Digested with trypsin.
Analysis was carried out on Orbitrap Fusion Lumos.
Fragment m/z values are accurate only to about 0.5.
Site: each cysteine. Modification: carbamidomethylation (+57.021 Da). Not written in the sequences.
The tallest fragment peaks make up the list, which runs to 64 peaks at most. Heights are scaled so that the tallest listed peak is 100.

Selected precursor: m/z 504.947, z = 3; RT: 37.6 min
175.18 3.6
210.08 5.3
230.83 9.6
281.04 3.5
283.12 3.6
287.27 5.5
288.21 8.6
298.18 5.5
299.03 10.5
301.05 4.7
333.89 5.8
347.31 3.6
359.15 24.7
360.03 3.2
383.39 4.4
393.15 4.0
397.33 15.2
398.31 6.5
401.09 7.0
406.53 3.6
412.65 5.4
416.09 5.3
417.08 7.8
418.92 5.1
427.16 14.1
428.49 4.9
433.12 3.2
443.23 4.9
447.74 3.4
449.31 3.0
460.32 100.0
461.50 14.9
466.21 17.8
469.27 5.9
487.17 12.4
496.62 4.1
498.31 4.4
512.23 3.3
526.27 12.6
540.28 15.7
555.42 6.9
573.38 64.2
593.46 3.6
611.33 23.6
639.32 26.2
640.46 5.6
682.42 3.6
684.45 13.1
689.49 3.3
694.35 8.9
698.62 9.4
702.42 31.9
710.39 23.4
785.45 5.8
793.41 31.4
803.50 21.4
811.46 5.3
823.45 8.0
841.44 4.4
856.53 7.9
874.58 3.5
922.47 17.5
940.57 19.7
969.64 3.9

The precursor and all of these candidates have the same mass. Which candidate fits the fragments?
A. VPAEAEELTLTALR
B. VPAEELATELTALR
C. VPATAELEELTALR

Candidate B. Looking at matched b and y ions, we get 9 for A, 16 for B and 12 for C.

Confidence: 99%
Explained peaks:
460.32	y4
573.38	y5
702.42	y6
793.41	b8-H2O
639.32	b6
359.15	y3
611.33	a6
710.39	b7
803.50	y7
940.57	b9
922.47	b9-H2O
397.33	b8-H2O 2+ or b4
461.50	y4 M+1
684.45	y6-H2O
526.27	b5
230.83	y4 2+
698.62	y13-H2O 2+
288.21	y2
856.53	y8-H2O
555.42	y5-H2O
785.45	y7-H2O
640.46	b6 M+1
811.46	b8
443.23	y4-NH3
175.18	y1
874.58	y8
360.03	y3 M+1